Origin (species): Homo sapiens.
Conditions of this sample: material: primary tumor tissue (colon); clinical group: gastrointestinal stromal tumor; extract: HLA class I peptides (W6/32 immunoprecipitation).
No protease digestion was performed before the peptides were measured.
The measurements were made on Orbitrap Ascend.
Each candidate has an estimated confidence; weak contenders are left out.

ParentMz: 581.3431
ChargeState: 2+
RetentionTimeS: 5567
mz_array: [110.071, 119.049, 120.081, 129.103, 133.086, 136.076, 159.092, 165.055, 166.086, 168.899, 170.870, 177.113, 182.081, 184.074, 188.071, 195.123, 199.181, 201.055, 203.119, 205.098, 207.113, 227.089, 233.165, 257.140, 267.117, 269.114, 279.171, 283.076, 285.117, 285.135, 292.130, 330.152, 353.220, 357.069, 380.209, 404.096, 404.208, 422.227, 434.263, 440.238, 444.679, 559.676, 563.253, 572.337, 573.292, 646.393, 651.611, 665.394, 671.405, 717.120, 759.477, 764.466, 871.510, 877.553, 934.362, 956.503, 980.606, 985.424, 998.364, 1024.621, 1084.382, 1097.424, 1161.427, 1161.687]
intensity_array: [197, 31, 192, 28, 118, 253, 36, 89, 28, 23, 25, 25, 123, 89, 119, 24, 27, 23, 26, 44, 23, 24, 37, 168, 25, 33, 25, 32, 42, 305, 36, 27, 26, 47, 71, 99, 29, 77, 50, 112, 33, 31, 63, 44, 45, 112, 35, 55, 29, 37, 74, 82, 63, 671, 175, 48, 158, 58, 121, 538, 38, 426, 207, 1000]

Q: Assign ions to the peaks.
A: 182.081 [y1 +Y], 665.394 [y5], 764.466 [y6 +V], 877.553 [y7 +L], 1024.621 [y8 +F], 285.135 [b2 +HF], 434.263 [b7^2], 980.606 [b8 +L], 380.209 [b3-H2O], 257.140 [a2], 572.337 [precursor-H2O^2], 1161.687 [precursor], 110.071 [imm(H)], 120.081 [imm(F)], 136.076 [imm(Y)]

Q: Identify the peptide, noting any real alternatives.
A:
#1 HFLVTRLLY [very high, 99%]

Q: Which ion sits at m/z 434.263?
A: The identity of the m/z 434.263 peak is b7^2: the first 7 residues (HFLVTRL), charge 2+.